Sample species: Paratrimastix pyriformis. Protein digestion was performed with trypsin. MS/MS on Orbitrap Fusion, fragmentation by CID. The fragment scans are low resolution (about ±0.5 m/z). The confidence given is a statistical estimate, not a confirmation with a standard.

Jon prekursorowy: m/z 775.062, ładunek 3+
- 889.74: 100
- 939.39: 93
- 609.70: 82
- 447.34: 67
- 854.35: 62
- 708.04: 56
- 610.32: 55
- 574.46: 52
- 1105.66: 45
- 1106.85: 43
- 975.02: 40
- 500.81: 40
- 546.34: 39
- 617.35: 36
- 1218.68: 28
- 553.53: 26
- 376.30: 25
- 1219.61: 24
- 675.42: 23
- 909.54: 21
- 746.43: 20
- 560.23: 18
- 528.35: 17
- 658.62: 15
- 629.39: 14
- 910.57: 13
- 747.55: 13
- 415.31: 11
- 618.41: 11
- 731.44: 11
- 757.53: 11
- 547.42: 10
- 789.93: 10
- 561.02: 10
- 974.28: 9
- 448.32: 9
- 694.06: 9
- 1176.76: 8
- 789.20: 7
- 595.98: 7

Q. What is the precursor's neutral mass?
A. 2322.164 Da, calculated as (m/z − 1.00728) × 3.

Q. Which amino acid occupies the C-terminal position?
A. K = lysine.

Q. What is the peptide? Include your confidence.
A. [TMT6plex]-C[Carbamidomethyl]GHC[Carbamidomethyl]QQFAPVYEAVAK[TMT6plex]
Certainty: 0.99

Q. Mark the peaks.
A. 376.30 (y1); 447.34 (y2); 448.32 (y2 M+1); 500.81 (b6^2+); 528.35 (y3-18); 546.34 (y3); 547.42 (y3 M+1); 553.53 (y8^2+); 574.46 (b7^2+); 609.70 (b8^2+); 617.35 (y4); 618.41 (y4 M+1); 658.62 (b9^2+); 708.04 (b10^2+); 746.43 (y5); 747.55 (y5 M+1); 789.20 (b11^2+); 854.35 (b5-18 or b12^2+); 889.74 (b13^2+); 909.54 (y6); 910.57 (y6 M+1); 939.39 (y14^2+ or b14^2+); 974.28 (b15^2+); 1105.66 (y8); 1176.76 (y9); 1218.68 (b8); 1219.61 (b8 M+1)

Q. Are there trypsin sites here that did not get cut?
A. Zero missed sites.

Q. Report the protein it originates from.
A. PDI protein A prpA (PAPYR_5356, A0ABQ8UHW5), residues 60 to 75.

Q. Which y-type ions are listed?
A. y1, y2, y3, y4, y5, y6, y8 and y9.

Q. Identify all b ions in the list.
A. b6, b7, b8, b9, b10, b11, b13 and b15.